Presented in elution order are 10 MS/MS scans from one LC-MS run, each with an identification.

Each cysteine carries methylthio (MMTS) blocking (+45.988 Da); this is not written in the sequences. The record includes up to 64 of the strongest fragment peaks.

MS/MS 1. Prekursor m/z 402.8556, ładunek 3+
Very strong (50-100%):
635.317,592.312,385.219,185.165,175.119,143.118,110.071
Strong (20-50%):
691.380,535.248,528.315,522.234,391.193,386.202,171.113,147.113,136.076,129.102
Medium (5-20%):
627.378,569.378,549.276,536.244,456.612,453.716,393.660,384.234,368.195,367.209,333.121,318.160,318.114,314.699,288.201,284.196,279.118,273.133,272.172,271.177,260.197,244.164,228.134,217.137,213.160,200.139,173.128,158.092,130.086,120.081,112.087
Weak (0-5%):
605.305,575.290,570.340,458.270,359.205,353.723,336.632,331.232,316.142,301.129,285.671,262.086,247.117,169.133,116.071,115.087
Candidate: HYCESLRPR (confident, 98%)
Peak labels: 175.119 y(1) | 110.071 Imm-H | 535.248 y(8)++ | 136.076 Imm-Y | 453.716 y(7)++ | 158.092 y(1)-NH3 | 273.133 a(2) | 314.699 y(5)++ | 112.087 Imm-R-NH3 | 271.177 y(4)++ | 272.172 y(2) | 301.129 b(2)

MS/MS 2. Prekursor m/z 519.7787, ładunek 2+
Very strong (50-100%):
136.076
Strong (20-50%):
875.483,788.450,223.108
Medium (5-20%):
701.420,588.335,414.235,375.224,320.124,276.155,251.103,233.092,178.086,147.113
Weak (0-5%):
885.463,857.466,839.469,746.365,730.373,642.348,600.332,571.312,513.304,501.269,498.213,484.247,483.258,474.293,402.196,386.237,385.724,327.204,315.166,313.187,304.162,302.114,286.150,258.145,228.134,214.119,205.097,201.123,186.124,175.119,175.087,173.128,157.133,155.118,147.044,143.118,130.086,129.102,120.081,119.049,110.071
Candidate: YSSINVVEK (confident, 99%)
Peak labels: 136.076 Imm-Y | 788.450 y(7) | 875.483 y(8) | 223.108 a(2) | 588.335 y(5) | 251.103 b(2) | 375.224 y(3) | 701.420 y(6) | 147.113 y(1) | 414.235 int SINV | 320.124 b(3)-H2O | 233.092 b(2)-H2O | 276.155 y(2) | 129.102 y(1)-H2O | 173.128 int SI-CO | 315.166 int SIN | 474.293 y(4) | 258.145 y(2)-H2O | 130.086 y(1)-NH3 | 214.119 int NV | 857.466 y(8)-H2O | 385.724 y(7)-H2O++ | 201.123 int SI | 313.187 int NVV | 402.196 int SSIN | 571.312 y(5)-NH3 | 186.124 int NV-CO | 228.134 int IN | 327.204 int INV | 746.365 b(7)-NH3

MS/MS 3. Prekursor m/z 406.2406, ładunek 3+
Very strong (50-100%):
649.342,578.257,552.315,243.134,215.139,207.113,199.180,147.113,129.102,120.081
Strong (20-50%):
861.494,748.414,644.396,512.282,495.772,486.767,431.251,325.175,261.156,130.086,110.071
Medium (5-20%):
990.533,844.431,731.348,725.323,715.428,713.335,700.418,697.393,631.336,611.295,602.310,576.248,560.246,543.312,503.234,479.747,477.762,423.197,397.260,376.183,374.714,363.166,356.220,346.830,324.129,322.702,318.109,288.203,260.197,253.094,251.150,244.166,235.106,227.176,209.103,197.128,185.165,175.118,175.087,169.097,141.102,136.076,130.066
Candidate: ILELVHDHLK (confident, 99%)
Peak labels: 243.134 int LE | 199.180 a(2) | 147.113 y(1) | 129.102 y(1)-H2O | 215.139 int LE-CO | 649.342 y(5) | 552.315 y(9)++ | 110.071 Imm-H | 486.767 y(8)-H2O++ | 748.414 y(6) | 495.772 y(8)++ | 861.494 y(7) | 130.086 y(1)-NH3 | 431.251 y(7)++ | 512.282 y(4) | 325.175 y(5)++ | 356.220 b(3) | 397.260 y(3) | 260.197 y(2) | 227.176 b(2) | 253.094 int HD | 251.150 int HL | 990.533 y(8) | 503.234 int HDHL | 631.336 y(5)-H2O | 543.312 y(9)-H2O++

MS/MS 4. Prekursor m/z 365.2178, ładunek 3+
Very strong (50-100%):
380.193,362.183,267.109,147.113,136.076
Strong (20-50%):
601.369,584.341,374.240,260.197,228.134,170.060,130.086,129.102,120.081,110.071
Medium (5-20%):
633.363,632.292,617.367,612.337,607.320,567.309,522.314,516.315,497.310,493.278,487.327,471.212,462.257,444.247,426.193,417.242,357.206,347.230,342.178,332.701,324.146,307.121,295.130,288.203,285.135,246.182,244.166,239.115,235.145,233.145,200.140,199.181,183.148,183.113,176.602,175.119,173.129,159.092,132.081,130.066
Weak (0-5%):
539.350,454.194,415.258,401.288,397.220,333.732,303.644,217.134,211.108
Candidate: HEIININLK (confident, 99%)
Peak labels: 380.193 b(3) | 267.109 b(2) | 362.183 b(3)-H2O | 147.113 y(1) | 129.102 y(1)-H2O | 110.071 Imm-H | 130.086 y(1)-NH3 | 374.240 y(3) | 584.341 y(5)-NH3 | 601.369 y(5) | 260.197 y(2) | 228.134 int IN | 493.278 b(4) | 200.140 int IN-CO | 487.327 y(4) | 607.320 b(5) | 244.166 y(4)++ | 342.178 int NIN | 239.115 a(2)

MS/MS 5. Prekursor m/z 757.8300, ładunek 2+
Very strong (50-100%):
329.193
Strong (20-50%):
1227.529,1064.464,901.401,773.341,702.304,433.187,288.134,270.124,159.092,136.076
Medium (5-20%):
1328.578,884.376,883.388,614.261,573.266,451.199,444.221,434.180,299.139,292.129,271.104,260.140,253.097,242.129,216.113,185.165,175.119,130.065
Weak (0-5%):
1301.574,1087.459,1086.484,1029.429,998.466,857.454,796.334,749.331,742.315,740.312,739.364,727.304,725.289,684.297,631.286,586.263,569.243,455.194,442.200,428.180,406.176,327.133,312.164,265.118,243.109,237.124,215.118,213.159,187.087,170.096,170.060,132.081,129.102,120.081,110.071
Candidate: WTYYQAEEDPGR (confident, 99%)
Peak labels: 329.193 y(3) | 773.341 y(7) | 1227.529 y(10) | 1064.464 y(9) | 901.401 y(8) | 159.092 Imm-W | 136.076 Imm-Y | 270.124 b(2)-H2O | 288.134 b(2) | 702.304 y(6) | 433.187 b(3)-H2O | 1328.578 y(11) | 260.140 a(2) | 884.376 y(8)-NH3 | 299.139 int YY-CO | 573.266 y(5) | 451.199 b(3) | 444.221 y(4) | 292.129 int YQ | 175.119 y(1) | 614.261 b(4) | 883.388 y(8)-H2O | 327.133 int YY | 455.194 int YYQ | 265.118 int TY | 237.124 int TY-CO | 586.263 a(4) | 442.200 y(8)-H2O++ | 684.297 y(6)-H2O | 725.289 b(5)-NH3 | 312.164 y(3)-NH3 | 796.334 b(6)-NH3 | 428.180 int TYY | 742.315 b(5)

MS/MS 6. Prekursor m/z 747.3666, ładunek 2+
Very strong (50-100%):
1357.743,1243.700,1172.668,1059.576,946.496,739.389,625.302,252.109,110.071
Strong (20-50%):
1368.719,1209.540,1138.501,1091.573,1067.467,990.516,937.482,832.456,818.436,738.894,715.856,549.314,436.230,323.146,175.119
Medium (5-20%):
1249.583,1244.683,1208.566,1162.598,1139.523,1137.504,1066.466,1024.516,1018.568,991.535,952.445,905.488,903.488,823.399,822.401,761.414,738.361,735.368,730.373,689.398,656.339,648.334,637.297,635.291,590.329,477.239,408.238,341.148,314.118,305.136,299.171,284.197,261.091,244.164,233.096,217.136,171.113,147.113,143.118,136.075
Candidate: EMAATSAAIEAATTR (probable, 90%)
Peak labels: 1091.573 y(11) | 832.456 y(8) | 175.119 y(1) | 990.516 y(10) | 761.414 y(7) | 648.334 y(6) | 1162.598 y(12) | 903.488 y(9) | 261.091 b(2) | 314.118 b(3)-H2O | 233.096 a(2) | 738.361 p-H2O++
Probably co-isolated: HNALIQEVISQSR [z=2] - 252.109 b(2) | 323.146 b(3) | 436.230 b(4) | 477.239 y(4) | 549.314 b(5) | 590.329 y(5) | 689.398 y(6) | 818.436 y(7) | 905.488 b(8) | 946.496 y(8) | 1018.568 b(9) | 1059.576 y(9) | 1172.668 y(10) | 1243.700 y(11) | 1357.743 y(12)

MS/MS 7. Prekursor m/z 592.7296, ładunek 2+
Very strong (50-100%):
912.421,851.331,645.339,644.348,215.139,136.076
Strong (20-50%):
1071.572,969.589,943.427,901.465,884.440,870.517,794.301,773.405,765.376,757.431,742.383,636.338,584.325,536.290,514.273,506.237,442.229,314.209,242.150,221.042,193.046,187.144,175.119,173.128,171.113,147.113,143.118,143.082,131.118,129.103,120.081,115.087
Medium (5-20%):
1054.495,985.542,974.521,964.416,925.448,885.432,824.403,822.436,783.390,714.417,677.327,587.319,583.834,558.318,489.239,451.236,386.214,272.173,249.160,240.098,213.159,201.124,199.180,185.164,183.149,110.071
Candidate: ACLGCMGAGPGR (probable, 90%)
Peak labels: 851.331 y(9) | 514.273 y(6) | 175.119 y(1) | 221.042 b(2) | 193.046 a(2) | 964.416 y(10) | 386.214 y(4)
Probably co-isolated: TLVLIGAQGVGR [z=2] - 215.139 b(2) | 314.209 b(3) | 644.348 y(7) | 757.431 y(8) | 870.517 y(9) | 969.589 y(10)

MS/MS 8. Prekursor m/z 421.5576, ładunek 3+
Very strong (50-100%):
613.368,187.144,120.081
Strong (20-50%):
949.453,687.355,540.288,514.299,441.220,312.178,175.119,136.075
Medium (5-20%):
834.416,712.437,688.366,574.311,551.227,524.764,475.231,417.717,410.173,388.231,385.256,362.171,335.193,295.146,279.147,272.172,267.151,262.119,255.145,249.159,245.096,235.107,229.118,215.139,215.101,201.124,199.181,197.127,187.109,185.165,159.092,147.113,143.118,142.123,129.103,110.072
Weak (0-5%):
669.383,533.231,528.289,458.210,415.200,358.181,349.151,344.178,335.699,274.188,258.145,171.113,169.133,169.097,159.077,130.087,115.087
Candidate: TLVDFFVEHR (confident, 99%)
Peak labels: 187.144 a(2) | 120.081 Imm-F | 540.288 y(4) | 687.355 y(5) | 175.119 y(1) | 949.453 y(7) | 312.178 y(2) | 441.220 y(3) | 215.139 b(2) | 475.231 y(7)++ | 417.717 y(6)++ | 215.101 int VD | 197.127 b(2)-H2O | 362.171 int VDF | 187.109 int VD-CO | 110.072 Imm-H | 267.151 int FF-CO | 229.118 int VE | 295.146 int FF | 524.764 y(8)++ | 201.124 int VE-CO | 410.173 int DFF | 344.178 y(5)++

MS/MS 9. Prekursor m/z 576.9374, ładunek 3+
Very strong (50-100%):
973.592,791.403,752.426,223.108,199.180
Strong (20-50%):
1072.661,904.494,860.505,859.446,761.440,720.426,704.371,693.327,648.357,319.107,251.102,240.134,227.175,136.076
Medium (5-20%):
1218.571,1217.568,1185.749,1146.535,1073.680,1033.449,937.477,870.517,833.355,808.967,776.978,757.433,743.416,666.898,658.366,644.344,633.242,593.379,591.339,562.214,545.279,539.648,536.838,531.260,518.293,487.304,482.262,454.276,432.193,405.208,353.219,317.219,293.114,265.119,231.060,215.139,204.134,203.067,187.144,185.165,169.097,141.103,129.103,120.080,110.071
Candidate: DDLPAALEASIACHEK (probable, 90%)
Peak labels: 693.327 y(13)++ | 231.060 b(2) | 1033.449 y(9) | 633.242 y(5) | 833.355 y(7) | 203.067 a(2) | 110.071 Imm-H | 1146.535 y(10) | 1218.571 y(11) iso1 | 129.103 y(1)-H2O | 562.214 y(4) | 1217.568 y(11)
Probably co-isolated: LLGNM(ox)IVIVLGHHLGK [z=3] - 204.134 y(2) | 227.175 b(2) | 317.219 y(3) | 454.276 y(4) | 545.279 b(5) | 591.339 y(5) | 648.357 y(6) | 761.440 y(7) | 860.505 y(8) | 870.517 b(8) | 973.592 y(9) | 1072.661 y(10) | 1185.749 y(11)

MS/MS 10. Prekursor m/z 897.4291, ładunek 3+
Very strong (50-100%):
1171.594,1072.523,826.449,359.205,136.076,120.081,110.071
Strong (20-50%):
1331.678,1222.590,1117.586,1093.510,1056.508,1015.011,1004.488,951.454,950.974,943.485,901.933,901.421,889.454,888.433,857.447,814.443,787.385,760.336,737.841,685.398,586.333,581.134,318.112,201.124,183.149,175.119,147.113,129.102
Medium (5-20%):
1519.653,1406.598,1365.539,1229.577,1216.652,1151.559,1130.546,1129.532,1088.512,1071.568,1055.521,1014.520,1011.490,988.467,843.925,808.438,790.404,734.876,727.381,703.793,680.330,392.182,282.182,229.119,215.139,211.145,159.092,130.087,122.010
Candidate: ELSIHFVPGCCQLVEEEVNIPSR (probable, 90%)
Peak labels: 359.205 y(3) | 826.449 b(7) | 120.081 Imm-F | 1072.523 y(9) | 110.071 Imm-H | 1171.594 y(10) | 760.336 b(13)++ | 943.485 y(8) | 586.333 y(5) | 685.398 y(6) | 814.443 y(7) | 581.134 int PGCCQ | 175.119 y(1) | 183.149 int IP-CO | 201.124 int LS | 211.145 int IP | 229.119 int VE | 703.793 b(12)++ | 1129.532 b(10) | 727.381 b(6) | 1519.653 b(13) | 215.139 a(2) | 808.438 b(7)-H2O

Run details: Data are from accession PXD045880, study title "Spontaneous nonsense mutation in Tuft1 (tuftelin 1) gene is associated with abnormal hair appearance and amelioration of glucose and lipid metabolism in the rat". Sample organism: Rattus norvegicus. Sample details: strain: BXH6 recombinant inbred; material: liver; genotype: wild type. Protease: trypsin. MS/MS on Orbitrap Exploris 480, fragmentation by HCD.